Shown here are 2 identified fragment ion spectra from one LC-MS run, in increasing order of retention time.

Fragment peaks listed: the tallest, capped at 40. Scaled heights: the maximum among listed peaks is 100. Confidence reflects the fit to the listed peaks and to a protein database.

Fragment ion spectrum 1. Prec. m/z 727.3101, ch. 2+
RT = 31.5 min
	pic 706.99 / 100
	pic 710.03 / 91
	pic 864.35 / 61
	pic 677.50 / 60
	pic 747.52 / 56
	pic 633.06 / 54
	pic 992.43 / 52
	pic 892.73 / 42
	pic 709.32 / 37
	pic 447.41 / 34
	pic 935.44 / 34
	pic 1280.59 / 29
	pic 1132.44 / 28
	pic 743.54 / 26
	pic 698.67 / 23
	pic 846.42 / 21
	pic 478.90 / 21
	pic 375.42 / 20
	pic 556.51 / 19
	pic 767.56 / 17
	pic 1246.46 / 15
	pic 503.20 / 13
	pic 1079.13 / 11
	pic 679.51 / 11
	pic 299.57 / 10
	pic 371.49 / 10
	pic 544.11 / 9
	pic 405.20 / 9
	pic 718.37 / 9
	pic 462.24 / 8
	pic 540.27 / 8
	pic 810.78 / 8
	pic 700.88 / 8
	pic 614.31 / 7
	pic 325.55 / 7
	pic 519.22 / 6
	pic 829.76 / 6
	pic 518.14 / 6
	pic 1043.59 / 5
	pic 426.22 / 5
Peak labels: 375.42 (y3 +SLR) | 462.24 (y4 +S) | 519.22 (y5 +G) | 747.52 (y7 +NN) | 846.42 (y8 +V) | 478.90 (b3 +[+42.0106]-M[+15.9949]DC[+71.0371]) | 706.99 (b5 +EV) | 935.44 (b7 +NN) | 992.43 (b8 +G) | 1079.13 (b9 +S) | 1132.44 (y10-NH3) | 1246.46 (y11-H2O) | 633.06 (y6 or y11^2+) | 718.37 (parent-H2O^2+)
Assignment: [+42.0106]-M[+15.9949]DC[+71.0371]EVNNGSSLR [probable, 90%]
Protein: BH3-interacting domain death agonist (BID, P55957)
Protein's organism: Homo sapiens

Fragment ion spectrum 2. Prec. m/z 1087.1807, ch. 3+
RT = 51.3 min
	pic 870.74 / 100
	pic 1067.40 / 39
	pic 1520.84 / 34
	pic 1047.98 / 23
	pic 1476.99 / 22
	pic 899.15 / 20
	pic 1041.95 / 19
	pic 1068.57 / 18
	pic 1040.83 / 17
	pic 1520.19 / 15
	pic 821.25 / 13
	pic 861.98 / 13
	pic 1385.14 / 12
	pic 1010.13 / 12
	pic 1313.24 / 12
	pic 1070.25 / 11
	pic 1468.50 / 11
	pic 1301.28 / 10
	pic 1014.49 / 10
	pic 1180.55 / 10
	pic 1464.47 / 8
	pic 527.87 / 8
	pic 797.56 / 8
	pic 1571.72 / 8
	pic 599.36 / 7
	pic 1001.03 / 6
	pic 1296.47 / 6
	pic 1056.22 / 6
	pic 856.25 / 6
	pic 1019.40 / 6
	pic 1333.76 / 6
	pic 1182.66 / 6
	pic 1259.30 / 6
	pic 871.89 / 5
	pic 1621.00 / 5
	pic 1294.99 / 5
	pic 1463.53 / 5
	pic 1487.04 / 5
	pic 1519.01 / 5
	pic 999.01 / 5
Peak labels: 1067.40 (y10) | 1180.55 (y11 +I) | 1463.53 (y14 +PAD) | 1520.84 (y15 +G) | 1313.24 (y26^2+) | 599.36 (b11^2+) | 821.25 (b15^2+) | 870.74 (b16^2+ +V) | 899.15 (b17^2+ +G) | 1040.83 (b20^2+ +PAD) | 1333.76 (b25^2+) | 1476.99 (b28^2+ +TGQ) | 1068.57 (y10 iso1)
Assignment: KYTELPHGAISEDQAVGPADIPC[+71.0371]DSTGQTST [probable, 90%]
Protein: dCTP pyrophosphatase 1 (DCTPP1, Q9H773)
Protein's organism: Homo sapiens

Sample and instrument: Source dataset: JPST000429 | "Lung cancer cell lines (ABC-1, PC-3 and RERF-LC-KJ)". The sample is from Homo sapiens. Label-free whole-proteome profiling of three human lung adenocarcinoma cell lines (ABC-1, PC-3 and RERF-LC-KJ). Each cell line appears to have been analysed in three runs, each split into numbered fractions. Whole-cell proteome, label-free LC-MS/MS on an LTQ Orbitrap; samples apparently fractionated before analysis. Sample details: strain: RERF-LC-KJ; material: cells; health: lung adenocarcinoma. The protease used was trypsin. Mass spectrometer: LTQ Orbitrap. Fragmentation method: CID. Low-resolution MS/MS; allow 0.5 m/z on fragment masses.